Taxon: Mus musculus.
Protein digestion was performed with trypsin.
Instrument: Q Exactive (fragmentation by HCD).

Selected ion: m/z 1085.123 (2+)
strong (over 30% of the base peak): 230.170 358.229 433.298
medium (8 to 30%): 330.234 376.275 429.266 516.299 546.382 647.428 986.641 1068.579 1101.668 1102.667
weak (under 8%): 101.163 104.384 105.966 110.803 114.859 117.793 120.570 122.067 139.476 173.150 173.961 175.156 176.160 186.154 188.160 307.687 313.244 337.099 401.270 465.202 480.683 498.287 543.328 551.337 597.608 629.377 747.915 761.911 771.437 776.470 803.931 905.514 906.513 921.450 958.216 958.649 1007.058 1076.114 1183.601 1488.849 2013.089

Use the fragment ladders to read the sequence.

Neutral precursor mass: 2168.231 Da, from m/z 1085.123 at charge 2+.

The y ladder begins at 19.018 (water plus a proton) and is read from the C-terminus:
y1 376.275: +357.257 = K(+229.16)
y2 433.298: +57.023 = G
y3 546.382: +113.084 = L/I
y4 647.428: +101.046 = T
y5 776.470: +129.042 = E
y6 905.514: +129.044 = E
y7 1068.579: +163.065 = Y
y8 1183.601: +115.022 = D
The gap from the last y ion to the whole peptide (MH+) is 985.64, which corresponds to unidentified residues

b-ion series, N-terminus onward, starting at 1.007 (a proton):
b1 358.229: +357.222 = Q with the terminal +229.16
b2 429.266: +71.037 = A
b3 516.299: +87.033 = S
b4 629.377: +113.078 = L/I
b5 986.641: +357.264 = K(+229.16)
b6 1101.668: +115.027 = D

The sequence assigned to this spectrum is [TMT6plex]-QASLK[TMT6plex]DYEETIGK[TMT6plex], and its computed mass is 2168.230 Da. The ladders do not distinguish L from I.

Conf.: very strong
Fragment matches:
* 376.275 = y_1
* 433.298 = y_2
* 546.382 = y_3
* 647.428 = y_4
* 776.470 = y_5
* 905.514 = y_6
* 1068.579 = y_7
* 1183.601 = y_8
* 906.513 = y_12++
* 358.229 = b_1
* 429.266 = b_2
* 516.299 = b_3
* 629.377 = b_4
* 986.641 = b_5
* 1101.668 = b_6
* 551.337 = b_6++
* 761.911 = b_9++
* 498.287 = b_3-H2O
* 330.234 = a_1
* 401.270 = a_2
* 958.649 = a_5
* 1076.114 = prec-H2O++
* 230.170 = cleaved tag
* 1102.667 = b_6 13C